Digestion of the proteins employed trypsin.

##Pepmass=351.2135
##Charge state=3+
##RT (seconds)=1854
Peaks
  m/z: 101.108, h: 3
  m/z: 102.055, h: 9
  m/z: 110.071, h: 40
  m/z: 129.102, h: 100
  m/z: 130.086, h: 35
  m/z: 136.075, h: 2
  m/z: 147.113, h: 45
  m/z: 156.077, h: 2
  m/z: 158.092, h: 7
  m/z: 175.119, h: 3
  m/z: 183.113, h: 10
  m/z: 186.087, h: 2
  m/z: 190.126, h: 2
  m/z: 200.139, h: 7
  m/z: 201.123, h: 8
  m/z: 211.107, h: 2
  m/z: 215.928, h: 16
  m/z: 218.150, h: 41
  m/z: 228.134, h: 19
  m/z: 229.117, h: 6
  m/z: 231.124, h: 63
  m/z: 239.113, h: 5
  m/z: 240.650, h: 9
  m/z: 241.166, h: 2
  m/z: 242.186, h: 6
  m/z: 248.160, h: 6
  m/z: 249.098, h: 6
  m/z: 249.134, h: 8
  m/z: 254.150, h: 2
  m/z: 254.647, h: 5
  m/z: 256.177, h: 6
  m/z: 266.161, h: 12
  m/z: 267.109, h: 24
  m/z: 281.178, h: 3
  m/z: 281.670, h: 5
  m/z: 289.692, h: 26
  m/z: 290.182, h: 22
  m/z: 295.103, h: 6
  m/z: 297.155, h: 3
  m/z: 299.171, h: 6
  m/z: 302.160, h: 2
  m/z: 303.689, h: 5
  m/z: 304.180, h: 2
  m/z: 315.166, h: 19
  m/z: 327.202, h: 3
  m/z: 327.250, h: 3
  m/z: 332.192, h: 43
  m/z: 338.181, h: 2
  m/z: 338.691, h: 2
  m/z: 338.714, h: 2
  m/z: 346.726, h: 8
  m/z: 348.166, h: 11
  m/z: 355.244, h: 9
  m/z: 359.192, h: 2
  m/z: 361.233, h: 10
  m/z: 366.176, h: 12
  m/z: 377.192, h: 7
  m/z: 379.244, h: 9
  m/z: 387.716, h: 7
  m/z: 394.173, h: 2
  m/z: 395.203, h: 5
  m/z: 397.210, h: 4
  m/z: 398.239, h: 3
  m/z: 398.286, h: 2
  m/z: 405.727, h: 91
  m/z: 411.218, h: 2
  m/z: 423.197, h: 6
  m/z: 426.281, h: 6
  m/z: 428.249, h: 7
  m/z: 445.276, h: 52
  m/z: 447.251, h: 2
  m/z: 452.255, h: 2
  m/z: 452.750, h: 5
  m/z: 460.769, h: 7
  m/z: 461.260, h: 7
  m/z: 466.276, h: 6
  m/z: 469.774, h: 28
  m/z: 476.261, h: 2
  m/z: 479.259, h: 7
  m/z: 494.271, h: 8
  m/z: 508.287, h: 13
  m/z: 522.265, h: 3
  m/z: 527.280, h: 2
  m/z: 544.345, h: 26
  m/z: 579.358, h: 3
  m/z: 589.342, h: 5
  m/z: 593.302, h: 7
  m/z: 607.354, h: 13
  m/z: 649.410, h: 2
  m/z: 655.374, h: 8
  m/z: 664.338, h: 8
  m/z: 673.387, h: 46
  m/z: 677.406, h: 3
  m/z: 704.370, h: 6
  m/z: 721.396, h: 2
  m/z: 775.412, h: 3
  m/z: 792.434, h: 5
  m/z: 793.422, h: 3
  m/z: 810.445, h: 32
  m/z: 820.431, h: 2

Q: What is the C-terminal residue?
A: Lysine, K.

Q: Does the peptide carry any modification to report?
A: Nope.

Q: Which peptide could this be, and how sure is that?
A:
1. IKHEVLNAK: 0.99

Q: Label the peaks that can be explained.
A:
101.108: imm K
102.055: imm E
110.071: imm H
129.102: y1-18
130.086: y1-17
147.113: y1
158.092: int NA-28
186.087: int NA
190.126: b3(2+)
200.139: y2-18
201.123: y2-17
211.107: int EV-18
218.150: y2
228.134: int LN
229.117: int EV
239.113: int HE-28
242.186: b2
249.098: int HE-18
254.647: b4(2+)
266.161: int KH
267.109: int HE
299.171: int LNA
304.180: b5(2+)
315.166: y3-17
327.202: int VLN
332.192: y3
348.166: int HEV-18
361.233: b3-18
366.176: int HEV
377.192: int KHE-18
379.244: b3
395.203: int KHE
397.210: y7-17(2+)
398.239: int VLNA
405.727: y7(2+)
428.249: y4-17
445.276: y4
460.769: y8-18(2+)
461.260: y8-17(2+)
469.774: y8(2+)
479.259: int HEVL
494.271: int KHEV
508.287: b4
544.345: y5
579.358: a5
589.342: b5-18
607.354: b5
655.374: y6-18
673.387: y6
792.434: y7-18
793.422: y7-17
810.445: y7